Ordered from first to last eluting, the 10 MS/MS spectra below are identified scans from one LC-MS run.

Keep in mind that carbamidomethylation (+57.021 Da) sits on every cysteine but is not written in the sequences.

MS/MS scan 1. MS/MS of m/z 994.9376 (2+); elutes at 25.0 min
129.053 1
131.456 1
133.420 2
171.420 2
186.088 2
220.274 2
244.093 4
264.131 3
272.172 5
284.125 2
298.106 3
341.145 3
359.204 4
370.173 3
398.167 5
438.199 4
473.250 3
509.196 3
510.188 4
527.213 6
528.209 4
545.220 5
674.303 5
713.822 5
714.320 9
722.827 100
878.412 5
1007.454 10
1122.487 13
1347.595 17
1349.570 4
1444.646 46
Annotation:
  186.088 internal AN
  244.093 internal NE
  272.172 y2
  284.125 b3-H2O
  341.145 internal NEP
  359.204 y3
  398.167 b4-H2O
  438.199 internal NEPP
  473.250 y4
  527.213 b5-H2O
  545.220 b5
  674.303 y12^2+
  713.822 y13-H2O^2+
  714.320 y13-NH3^2+
  722.827 y13^2+
  878.412 y8
  1007.454 y9
  1122.487 y10
  1347.595 y12
  1444.646 y13
Assignment: ETANEPPQDEGNSFNSPR
Confidence: probable
Lower-ranked matches: none

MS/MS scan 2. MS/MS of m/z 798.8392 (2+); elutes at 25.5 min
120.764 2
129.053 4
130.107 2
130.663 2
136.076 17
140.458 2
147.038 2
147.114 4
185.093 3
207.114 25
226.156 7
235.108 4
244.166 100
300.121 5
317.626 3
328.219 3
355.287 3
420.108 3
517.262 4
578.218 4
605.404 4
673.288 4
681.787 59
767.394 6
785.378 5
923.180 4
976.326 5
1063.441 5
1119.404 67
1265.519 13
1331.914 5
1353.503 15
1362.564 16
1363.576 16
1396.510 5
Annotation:
  136.076 immonium Y
  147.114 y1
  185.093 internal PS
  207.114 a2
  226.156 y2-H2O
  235.108 b2
  244.166 y2
  300.121 internal PSD
  517.262 y5
  681.787 y12^2+
  1265.519 y11
  1353.503 b12
  1362.564 y12
  1363.576 y12 13C
Assignment: AYPSDYDMHTGDPK
Confidence: probable
Lower-ranked matches: none

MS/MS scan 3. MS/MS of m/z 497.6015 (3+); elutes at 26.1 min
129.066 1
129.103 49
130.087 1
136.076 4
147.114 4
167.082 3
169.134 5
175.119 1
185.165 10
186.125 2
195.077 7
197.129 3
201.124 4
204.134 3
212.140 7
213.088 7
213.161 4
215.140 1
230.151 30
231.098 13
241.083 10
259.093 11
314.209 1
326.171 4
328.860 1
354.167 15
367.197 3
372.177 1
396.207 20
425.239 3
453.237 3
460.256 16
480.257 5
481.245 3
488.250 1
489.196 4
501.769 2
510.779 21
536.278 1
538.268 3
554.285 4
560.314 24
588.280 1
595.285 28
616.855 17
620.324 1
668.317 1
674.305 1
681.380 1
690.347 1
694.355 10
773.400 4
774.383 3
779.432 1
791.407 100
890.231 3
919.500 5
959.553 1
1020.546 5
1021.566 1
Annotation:
  129.103 y1-H2O
  130.087 y1-NH3
  136.076 immonium Y
  147.114 y1
  169.134 internal PV-CO
  185.165 internal LV-CO
  186.125 y2-H2O
  197.129 internal PV
  201.124 internal VT
  204.134 y2
  212.140 internal TK-H2O
  213.161 internal LV
  230.151 internal TK
  231.098 a2
  241.083 b2-H2O
  259.093 b2
  314.209 internal LVT
  354.167 b3-H2O
  367.197 y3
  372.177 b3
  396.207 y8^2+
  453.237 b4-H2O
  460.256 y9^2+
  481.245 y4
  501.769 y10-H2O^2+
  510.779 y10^2+
  538.268 y5
  554.285 b5-H2O
  560.314 y11^2+
  588.280 internal PVGGNY
  595.285 y6
  616.855 y12^2+
  681.380 y13^2+
  694.355 y7
  774.383 y8-NH3
  779.432 b7-H2O
  791.407 y8
  919.500 y9
  1020.546 y10
Assignment: EELVTKPVGGNYGK
Confidence: confident
Lower-ranked matches: none

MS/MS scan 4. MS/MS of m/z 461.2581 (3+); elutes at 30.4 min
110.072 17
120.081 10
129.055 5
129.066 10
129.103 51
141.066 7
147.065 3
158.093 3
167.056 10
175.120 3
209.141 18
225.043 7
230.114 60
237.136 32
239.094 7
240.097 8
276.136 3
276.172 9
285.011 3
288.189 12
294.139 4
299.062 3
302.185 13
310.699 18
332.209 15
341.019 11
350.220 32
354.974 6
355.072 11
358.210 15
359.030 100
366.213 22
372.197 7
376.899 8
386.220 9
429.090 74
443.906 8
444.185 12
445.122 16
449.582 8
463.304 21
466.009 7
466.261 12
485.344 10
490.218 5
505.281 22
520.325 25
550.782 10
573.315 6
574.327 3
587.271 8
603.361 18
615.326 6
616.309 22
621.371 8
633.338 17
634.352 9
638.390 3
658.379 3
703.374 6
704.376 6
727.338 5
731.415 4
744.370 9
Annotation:
  110.072 immonium H
  120.081 immonium F
  209.141 a2
  230.114 y2
  237.136 b2
  276.136 internal QF
  276.172 internal FK
  302.185 b6-H2O^2+
  332.209 b3-H2O
  350.220 b3
  358.210 y3
  366.213 b7-H2O^2+
  463.304 b4
  505.281 y4
  520.325 b5
  573.315 y10^2+
  603.361 b6-H2O
  616.309 y5-NH3
  621.371 b6
  633.338 y5
  731.415 b7-H2O
  744.370 y6-NH3
Assignment: HVILGTQQFKPN
Confidence: confident
Lower-ranked matches: none

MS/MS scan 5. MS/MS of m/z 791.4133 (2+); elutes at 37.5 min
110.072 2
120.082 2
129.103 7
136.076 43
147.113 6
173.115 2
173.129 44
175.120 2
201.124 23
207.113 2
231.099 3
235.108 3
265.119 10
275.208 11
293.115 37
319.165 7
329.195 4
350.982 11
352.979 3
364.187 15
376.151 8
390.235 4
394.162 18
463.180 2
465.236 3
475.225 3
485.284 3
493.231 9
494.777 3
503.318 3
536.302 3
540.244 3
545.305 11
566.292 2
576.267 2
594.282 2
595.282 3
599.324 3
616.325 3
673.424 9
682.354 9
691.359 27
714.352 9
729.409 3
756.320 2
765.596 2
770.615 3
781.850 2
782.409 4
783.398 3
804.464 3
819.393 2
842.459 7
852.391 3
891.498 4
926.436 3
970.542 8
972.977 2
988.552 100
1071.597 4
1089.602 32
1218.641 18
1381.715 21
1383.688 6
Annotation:
  129.103 y1-H2O
  136.076 immonium Y
  147.113 y1
  173.129 a2
  201.124 b2
  231.099 internal ET
  265.119 internal YE-CO
  275.208 y2
  293.115 internal YE
  364.187 b3
  376.151 internal YET-H2O
  390.235 y3
  394.162 internal YET
  465.236 a4
  475.225 b4-H2O
  493.231 b4
  494.777 y9^2+
  503.318 y4
  536.302 y10-H2O^2+
  545.305 y10^2+
  576.267 b5-H2O
  594.282 b5
  599.324 internal PSMGLL
  673.424 y6
  682.354 y12-H2O^2+
  691.359 y12^2+
  782.409 precursor-H2O^2+
  804.464 y7
  891.498 y8
  970.542 y9-H2O
  988.552 y9
  1071.597 y10-H2O
  1089.602 y10
  1218.641 y11
  1381.715 y12
Assignment: SIYETPSMGLLDKK
Confidence: confident
Lower-ranked matches: none

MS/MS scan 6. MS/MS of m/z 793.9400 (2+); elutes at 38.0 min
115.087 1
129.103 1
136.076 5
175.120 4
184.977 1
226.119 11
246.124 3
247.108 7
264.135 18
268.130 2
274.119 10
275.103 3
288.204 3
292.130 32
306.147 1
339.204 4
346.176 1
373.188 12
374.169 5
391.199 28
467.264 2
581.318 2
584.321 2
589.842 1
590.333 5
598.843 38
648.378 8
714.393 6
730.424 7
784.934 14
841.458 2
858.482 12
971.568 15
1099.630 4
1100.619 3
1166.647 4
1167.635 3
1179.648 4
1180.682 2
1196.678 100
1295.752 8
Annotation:
  136.076 immonium Y
  175.120 y1
  226.119 internal PQ
  264.135 a2
  274.119 b2-H2O
  275.103 b2-NH3
  288.204 y2
  292.130 b2
  339.204 internal PQL
  373.188 b3-H2O
  374.169 b3-NH3
  391.199 b3
  467.264 internal PQLQ
  589.842 y10-H2O^2+
  590.333 y10-NH3^2+
  598.843 y10^2+
  648.378 y11^2+
  730.424 y6
  784.934 precursor-H2O^2+
  841.458 y7-NH3
  858.482 y7
  971.568 y8
  1099.630 y9
  1179.648 y10-NH3
  1196.678 y10
  1295.752 y11
Assignment: QYVPQLQNNTILR
Confidence: confident
Lower-ranked matches: none

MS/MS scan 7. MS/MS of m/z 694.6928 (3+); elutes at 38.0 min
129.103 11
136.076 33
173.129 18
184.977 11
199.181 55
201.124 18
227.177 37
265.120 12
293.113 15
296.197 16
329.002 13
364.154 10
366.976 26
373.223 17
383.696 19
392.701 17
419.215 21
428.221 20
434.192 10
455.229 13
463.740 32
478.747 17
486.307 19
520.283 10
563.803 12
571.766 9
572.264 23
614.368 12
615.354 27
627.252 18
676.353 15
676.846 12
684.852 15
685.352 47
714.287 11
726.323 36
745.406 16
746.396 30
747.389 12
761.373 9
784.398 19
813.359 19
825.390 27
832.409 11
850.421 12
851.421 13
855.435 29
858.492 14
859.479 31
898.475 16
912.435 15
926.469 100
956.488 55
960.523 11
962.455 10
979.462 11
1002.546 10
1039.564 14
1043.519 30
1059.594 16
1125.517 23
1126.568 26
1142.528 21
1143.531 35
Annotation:
  136.076 immonium Y
  383.696 b7-H2O^2+
  392.701 b7^2+
  419.215 b8-H2O^2+
  428.221 b8^2+
  455.229 b9-NH3^2+
  463.740 b9^2+
  478.747 y8^2+
  520.283 b10^2+
  563.803 b11^2+
  627.252 internal PNYDH
  684.852 y13-NH3^2+
  726.323 internal PNYDHV
  784.398 b7
  855.435 b8
  898.475 a9
  926.469 b9
  956.488 y8
  1039.564 b10
  1043.519 y9
Assignment: TERPVNSAALSPNYDHVVL
Confidence: probable
Lower-ranked matches: none

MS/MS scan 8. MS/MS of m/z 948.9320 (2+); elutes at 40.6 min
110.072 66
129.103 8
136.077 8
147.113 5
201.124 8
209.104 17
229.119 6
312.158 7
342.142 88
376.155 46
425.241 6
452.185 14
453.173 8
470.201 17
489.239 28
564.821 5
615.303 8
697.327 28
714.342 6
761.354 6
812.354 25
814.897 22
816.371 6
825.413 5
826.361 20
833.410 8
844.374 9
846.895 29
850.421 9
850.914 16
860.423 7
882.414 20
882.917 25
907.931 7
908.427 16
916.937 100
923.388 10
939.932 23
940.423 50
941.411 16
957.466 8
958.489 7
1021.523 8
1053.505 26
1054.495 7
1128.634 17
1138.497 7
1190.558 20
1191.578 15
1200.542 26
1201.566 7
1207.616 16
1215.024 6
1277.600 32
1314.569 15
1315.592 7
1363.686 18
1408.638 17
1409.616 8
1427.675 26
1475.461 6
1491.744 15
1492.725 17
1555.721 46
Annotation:
  110.072 immonium H
  201.124 a2
  209.104 internal HA
  229.119 b2
  312.158 b3-CH4SO
  342.142 y3
  376.155 b3
  425.241 b4-CH4SO
  452.185 y4-H2O
  453.173 y4-NH3
  470.201 y4
  489.239 b4
  697.327 y6
  714.342 b12^2+
  761.354 y13^2+
  812.354 y7
  816.371 a7
  826.361 b7-H2O
  844.374 b7
  846.895 b14^2+
  882.414 b15^2+
  882.917 y15-NH3^2+
  916.937 precursor-CH4SO^2+
  923.388 y8-NH3
  939.932 precursor-H2O^2+
  940.423 y8
  957.466 b8
  1021.523 b9-CH4SO
  1053.505 y9
  1190.558 y10
  1200.542 b10
  1277.600 y11
  1314.569 b11
  1408.638 y12
  1427.675 b12
  1555.721 b13
Assignment: DLM[+15.9949]LMSHLQDNIQHAD
Confidence: confident
Lower-ranked matches: none

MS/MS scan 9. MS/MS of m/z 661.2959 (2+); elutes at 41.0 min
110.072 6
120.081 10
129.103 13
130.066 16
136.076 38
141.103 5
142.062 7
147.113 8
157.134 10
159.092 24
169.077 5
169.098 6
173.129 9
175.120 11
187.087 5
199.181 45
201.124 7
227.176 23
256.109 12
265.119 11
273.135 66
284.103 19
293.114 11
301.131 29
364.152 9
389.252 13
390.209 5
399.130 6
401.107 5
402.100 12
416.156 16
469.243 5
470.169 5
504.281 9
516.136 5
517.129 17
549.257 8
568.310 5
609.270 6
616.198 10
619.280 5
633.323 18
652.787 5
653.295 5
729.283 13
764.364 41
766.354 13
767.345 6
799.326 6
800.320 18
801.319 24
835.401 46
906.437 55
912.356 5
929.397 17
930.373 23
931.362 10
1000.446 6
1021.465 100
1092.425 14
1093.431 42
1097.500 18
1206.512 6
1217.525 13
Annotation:
  159.092 immonium W
  175.120 y1
  273.135 a2
  284.103 b2-NH3
  301.131 b2
  389.252 y3
  399.130 b3-NH3
  416.156 b3
  470.169 b4-NH3
  504.281 y4
  633.323 y5
  652.787 precursor-NH3^2+
  764.364 y6
  835.401 y7
  906.437 y8
  1021.465 y9
Assignment: NWDAAMEDLTR
Confidence: confident
Lower-ranked matches: none

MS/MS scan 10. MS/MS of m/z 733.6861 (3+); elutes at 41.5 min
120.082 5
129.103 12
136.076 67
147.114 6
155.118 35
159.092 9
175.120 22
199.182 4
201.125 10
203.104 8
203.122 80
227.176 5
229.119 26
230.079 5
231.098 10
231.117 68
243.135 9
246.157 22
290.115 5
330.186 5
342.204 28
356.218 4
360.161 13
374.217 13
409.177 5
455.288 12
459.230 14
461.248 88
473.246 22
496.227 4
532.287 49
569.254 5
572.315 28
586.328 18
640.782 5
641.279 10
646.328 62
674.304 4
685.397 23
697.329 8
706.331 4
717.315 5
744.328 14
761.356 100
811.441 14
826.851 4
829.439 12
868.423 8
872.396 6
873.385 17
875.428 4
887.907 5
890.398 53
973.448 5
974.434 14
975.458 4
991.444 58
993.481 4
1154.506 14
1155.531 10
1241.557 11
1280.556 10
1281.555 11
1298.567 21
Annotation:
  136.076 immonium Y
  175.120 y1
  199.182 internal LL-CO
  201.125 internal VE-CO
  203.104 internal TE-CO
  203.122 internal VM-CO
  227.176 internal LL
  229.119 internal VE
  230.079 internal DN
  231.098 internal TE
  231.117 internal VM
  243.135 internal EL
  246.157 y2
  330.186 internal VMV
  342.204 internal VEL
  356.218 internal ELL
  360.161 internal MVE
  374.217 y3
  455.288 internal VELL
  459.230 internal VMVE
  461.248 y4
  473.246 internal MVEL
  496.227 y9^2+
  532.287 y5
  640.782 y12-H2O^2+
  641.279 y12-NH3^2+
  646.328 y6
  697.329 y13-H2O^2+
  706.331 y13^2+
  744.328 y7-NH3
  761.356 y7
  872.396 y8-H2O
  890.398 y8
  991.444 y9
  1154.506 y10
  1280.556 y12-H2O
  1281.555 y12-H2O 13C
  1298.567 y12
Assignment: SKVMVELLGSYTEDNASQAR with an M+1 precursor
Confidence: probable
Lower-ranked matches: none

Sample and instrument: Biological source: Homo sapiens. Fragmentation by HCD.